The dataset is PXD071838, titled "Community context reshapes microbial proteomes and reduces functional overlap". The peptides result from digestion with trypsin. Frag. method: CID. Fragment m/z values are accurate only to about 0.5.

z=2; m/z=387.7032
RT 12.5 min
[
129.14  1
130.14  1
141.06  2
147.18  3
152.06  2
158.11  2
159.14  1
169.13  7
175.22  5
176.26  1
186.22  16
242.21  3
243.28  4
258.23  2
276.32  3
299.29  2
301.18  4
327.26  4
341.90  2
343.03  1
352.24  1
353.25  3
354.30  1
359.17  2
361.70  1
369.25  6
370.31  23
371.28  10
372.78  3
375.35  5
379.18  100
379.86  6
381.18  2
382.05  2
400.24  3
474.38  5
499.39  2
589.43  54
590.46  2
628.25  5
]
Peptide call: GQDVVEK (high)
PTMs: none | Calculated mass: 773.3919 Da | Backbone bonds with an ion: 5 of 6 | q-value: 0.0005 | Precursor neutral mass: 773.392 Da | Residues the ladder does not order: G1-Q2
Labelled peaks: 147.18 [y1]; 276.32 [y2]; 375.35 [y3]; 474.38 [y4]; 589.43 [y5]; 186.22 [b2]; 301.18 [b3]; 400.24 [b4]; 628.25 [b6]; 169.13 [b2-17]; 158.11 [a2]; 379.18 [precursor-18^2+]; 590.46 [y5 isotope]